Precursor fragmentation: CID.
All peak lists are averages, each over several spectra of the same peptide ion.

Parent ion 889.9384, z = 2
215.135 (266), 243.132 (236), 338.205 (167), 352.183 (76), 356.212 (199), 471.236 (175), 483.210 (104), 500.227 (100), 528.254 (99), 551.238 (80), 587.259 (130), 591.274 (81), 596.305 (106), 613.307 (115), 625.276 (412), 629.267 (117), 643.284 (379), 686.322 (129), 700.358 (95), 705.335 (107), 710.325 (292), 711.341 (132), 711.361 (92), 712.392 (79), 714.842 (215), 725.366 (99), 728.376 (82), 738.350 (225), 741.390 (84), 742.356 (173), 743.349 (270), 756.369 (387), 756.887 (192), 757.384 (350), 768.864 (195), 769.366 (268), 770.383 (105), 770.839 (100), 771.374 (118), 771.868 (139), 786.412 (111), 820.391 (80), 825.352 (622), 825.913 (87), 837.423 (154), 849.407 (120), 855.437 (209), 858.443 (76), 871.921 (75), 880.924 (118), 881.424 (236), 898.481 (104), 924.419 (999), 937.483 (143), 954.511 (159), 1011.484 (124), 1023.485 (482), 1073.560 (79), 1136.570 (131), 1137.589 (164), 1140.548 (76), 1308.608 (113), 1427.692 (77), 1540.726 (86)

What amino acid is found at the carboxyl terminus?
Y (tyrosine).

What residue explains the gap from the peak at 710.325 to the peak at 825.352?
For a gap of 115.027, the match is aspartate (D), with residue mass 115.027.

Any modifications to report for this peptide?
Yes, namely deamidation on N4.

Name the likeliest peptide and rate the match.
ELIN[Deamidated]GDLVVDDKDIGY
Confidence: 99%
Alternatives: none found

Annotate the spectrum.
215.135 a(2), 243.132 b(2), 338.205 b(3)-H2O, 352.183 y(3), 356.212 b(3), 471.236 b(4), 528.254 b(5), 625.276 b(6)-H2O, 643.284 b(6), 705.335 b(13)-H2O++, 710.325 y(6), 728.376 a(7), 738.350 b(7)-H2O, 756.369 b(7), 757.384 b(7) isotope, 768.864 y(14)++, 769.366 y(14)++ isotope, 825.352 y(7), 837.423 b(8)-H2O, 855.437 b(8), 880.924 prec-H2O++, 881.424 prec-NH3++, 924.419 y(8), 937.483 b(9)-NH3, 954.511 b(9), 1023.485 y(9), 1136.570 y(10), 1137.589 y(10) isotope, 1308.608 y(12), 1427.692 b(13), 1540.726 b(14)

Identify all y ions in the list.
y3, y6, y7, y8, y9, y10, y12 and y14.